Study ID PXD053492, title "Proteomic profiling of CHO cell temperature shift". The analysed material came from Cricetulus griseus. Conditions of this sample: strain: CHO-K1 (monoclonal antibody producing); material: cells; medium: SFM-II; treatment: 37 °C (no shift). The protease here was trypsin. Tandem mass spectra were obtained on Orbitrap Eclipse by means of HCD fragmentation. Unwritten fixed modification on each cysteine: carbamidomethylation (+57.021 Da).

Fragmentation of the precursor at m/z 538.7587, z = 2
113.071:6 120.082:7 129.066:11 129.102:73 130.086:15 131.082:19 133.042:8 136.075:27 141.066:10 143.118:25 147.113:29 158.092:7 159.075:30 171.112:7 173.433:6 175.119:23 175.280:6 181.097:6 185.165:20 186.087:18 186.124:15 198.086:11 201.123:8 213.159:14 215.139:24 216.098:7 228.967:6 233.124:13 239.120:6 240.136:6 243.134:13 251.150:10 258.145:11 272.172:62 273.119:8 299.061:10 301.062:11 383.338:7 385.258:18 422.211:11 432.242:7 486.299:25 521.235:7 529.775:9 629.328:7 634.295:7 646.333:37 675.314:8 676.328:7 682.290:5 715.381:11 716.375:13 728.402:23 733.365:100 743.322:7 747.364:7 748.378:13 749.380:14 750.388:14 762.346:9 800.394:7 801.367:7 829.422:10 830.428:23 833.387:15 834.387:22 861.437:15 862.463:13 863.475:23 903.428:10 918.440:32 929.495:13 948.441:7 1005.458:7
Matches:
1. ASGQSCTLPR [very strong]
Precursor error: -4.8 ppm
Annotated peaks: 131.082 = a2+, 133.042 = imm. C(cam), 141.066 = b2-H2O+, 158.092 = y1-NH3+, 159.075 = b2+, 175.119 = y1+, 198.086 = b3-H2O+, 216.098 = b3+, 272.172 = y2+, 273.119 = int(SGQ), 385.258 = y3+, 422.211 = y7-H2O++, 486.299 = y4+, 646.333 = y5+, 733.365 = y6+, 861.437 = y7+, 918.440 = y8+, 1005.458 = y9+